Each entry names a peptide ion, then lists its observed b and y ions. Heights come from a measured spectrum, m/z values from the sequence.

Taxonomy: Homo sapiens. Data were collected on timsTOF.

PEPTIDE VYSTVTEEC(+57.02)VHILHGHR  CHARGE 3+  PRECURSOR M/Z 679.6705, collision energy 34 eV
263.139: 22 <b2>
369.199: 42 <y3>
451.219: 45 <b4>
506.258: 37 <y4>
550.287: 32 <b5>
564.796: 42 <y9++>
619.342: 100 <y5>
629.317: 29 <y10++>
651.335: 21 <b6>
693.838: 30 <y11++>
732.426: 50 <y6>
744.362: 98 <y12++>
780.377: 66 <b7>
793.896: 31 <y13++>
844.420: 31 <y14++>
869.485: 51 <y7>
887.936: 75 <y15++>
968.554: 13 <y8>
969.468: 22 <y16++>
1128.584: 33 <y9>
1257.627: 39 <y10>

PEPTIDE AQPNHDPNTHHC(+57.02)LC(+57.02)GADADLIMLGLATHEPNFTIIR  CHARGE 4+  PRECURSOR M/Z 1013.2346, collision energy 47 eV
288.203: 68 <y2>
401.287: 100 <y3>
411.199: 66 <b4>
563.804: 63 <y9++>
625.276: 58 <b11++>
649.846: 97 <y11++>
663.284: 53 <b6>
705.292: 50 <b12++>
706.388: 97 <y12++>
763.446: 24 <y6>
791.441: 57 <y14++>
860.499: 60 <y7>
989.541: 71 <y8>
998.910: 96 <b18++>
1056.424: 81 <b19++>
1112.487: 26 <b10>
1112.966: 81 <b20++>
1126.600: 58 <y9>
1227.648: 19 <y10>
1235.028: 63 <b22++>
1249.546: 30 <b11>
1264.635: 18 <y23++>
1291.570: 22 <b23++>
1320.081: 35 <b24++>
1468.791: 32 <y13>

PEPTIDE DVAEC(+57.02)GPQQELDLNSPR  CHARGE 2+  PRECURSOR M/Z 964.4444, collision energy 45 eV
272.172: 62 <y2>
286.140: 49 <b3>
359.204: 100 <y3>
415.182: 66 <b4>
473.247: 73 <y4>
575.213: 88 <b5>
586.331: 55 <y5>
632.234: 57 <b6>
701.358: 54 <y6>
814.442: 92 <y7>
943.484: 13 <y8>
985.404: 51 <b9>
1071.543: 70 <y9>
1114.447: 12 <b10>
1199.601: 30 <y10>
1342.558: 26 <b12>
1353.676: 32 <y12>

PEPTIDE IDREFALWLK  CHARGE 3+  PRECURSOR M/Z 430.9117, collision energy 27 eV
446.276: 24 <y3>
514.262: 53 <b4>
531.808: 68 <y8++>
559.360: 100 <y4>
589.322: 64 <y9++>
630.397: 49 <y5>
661.330: 64 <b5>
732.367: 77 <b6>
845.452: 21 <b7>

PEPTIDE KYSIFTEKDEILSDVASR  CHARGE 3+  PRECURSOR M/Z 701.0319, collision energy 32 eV
292.166: 44 <b2>
333.188: 40 <y3>
379.198: 68 <b3>
432.257: 67 <y4>
492.282: 56 <b4>
495.267: 61 <y9++>
499.271: 54 <b8++>
547.283: 47 <y5>
556.785: 58 <b9++>
616.828: 75 <y11++>
621.306: 66 <b10++>
634.315: 100 <y6>
639.350: 97 <b5>
677.848: 53 <b11++>
731.873: 45 <y13++>
734.390: 39 <b12++>
740.398: 9 <b6>
747.400: 59 <y7>
805.407: 80 <y14++>
835.420: 66 <b14++>
860.484: 36 <y8>
861.949: 46 <y15++>
869.440: 41 <b7>
905.465: 50 <y16++>
986.997: 86 <y17++>
989.526: 34 <y9>
997.535: 54 <b8>
1104.553: 19 <y10>
1232.648: 52 <y11>
1241.605: 38 <b10>
1361.691: 68 <y12>